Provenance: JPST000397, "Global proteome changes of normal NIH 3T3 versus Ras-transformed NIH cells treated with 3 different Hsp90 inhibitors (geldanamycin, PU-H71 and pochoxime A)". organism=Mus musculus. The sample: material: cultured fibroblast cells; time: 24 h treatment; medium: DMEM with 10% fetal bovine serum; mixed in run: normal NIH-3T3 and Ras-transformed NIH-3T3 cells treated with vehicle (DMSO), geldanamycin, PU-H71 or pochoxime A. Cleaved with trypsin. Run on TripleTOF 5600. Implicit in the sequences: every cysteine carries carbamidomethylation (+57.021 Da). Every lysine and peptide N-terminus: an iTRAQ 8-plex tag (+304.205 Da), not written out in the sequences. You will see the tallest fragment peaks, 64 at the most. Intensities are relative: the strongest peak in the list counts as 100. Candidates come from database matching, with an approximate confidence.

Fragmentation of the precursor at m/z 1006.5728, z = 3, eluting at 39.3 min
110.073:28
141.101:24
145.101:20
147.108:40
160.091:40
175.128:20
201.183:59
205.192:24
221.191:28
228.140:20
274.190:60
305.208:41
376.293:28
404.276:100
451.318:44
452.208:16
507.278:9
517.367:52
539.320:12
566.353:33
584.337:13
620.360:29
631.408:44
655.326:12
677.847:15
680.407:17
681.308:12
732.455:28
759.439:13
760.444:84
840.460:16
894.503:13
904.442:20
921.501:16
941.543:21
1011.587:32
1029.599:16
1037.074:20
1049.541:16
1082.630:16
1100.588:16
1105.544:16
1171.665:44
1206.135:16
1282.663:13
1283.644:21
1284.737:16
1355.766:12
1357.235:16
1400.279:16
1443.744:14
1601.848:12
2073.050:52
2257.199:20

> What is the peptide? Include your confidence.
1. VINEPTAAALAYGLDKSEDK, firm, 99%

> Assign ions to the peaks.
376.293 (a1) | 404.276 (b1) | 451.318 (y1) | 517.367 (b2) | 566.353 (y2) | 631.408 (b3) | 732.455 (a4) | 760.444 (b4) | 941.543 (b6-17) | 1011.587 (b7-18) | 1029.599 (b7) | 1082.630 (b8-18) | 1171.665 (b9) | 1284.737 (b10) | 1355.766 (b11)